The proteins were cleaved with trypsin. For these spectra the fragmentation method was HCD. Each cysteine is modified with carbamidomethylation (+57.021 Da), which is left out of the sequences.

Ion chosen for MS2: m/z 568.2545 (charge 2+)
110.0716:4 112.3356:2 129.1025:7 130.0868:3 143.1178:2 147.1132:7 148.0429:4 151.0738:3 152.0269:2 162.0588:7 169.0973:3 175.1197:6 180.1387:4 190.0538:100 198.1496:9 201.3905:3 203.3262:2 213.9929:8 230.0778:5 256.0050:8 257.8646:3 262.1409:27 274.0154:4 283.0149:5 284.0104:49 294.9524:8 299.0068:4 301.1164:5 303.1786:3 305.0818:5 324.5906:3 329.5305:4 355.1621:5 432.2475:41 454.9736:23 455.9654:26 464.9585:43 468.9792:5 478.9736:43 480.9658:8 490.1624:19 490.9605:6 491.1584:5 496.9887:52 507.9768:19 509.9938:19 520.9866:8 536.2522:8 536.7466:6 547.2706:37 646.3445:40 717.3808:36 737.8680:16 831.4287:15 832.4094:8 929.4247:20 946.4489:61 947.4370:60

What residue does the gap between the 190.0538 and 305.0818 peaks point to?
Between the peaks lies a gap of 115.0280, matching aspartate (D), for which the residue mass is 115.0269.

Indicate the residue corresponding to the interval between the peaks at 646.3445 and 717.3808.
The difference is 71.0363, which corresponds to alanine (A), residue mass 71.0371.

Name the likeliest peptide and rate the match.
[Acetyl]-M[Oxidation]DNAVDGLDK
Confidence: very high, 99%

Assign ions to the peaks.
129.1025 y1-18
130.0868 y1-17
147.1132 y1
162.0588 a1
190.0538 b1
230.0778 internal DN
262.1409 y2
301.1164 internal DNA
305.0818 b2
432.2475 y4
490.1624 b4
536.2522 precursor-64^2
547.2706 y5
646.3445 y6
717.3808 y7
831.4287 y8
929.4247 y9-17
946.4489 y9

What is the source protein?
Phosphatase and actin regulator 2 (PHACTR2, O75167), residues 1 to 10.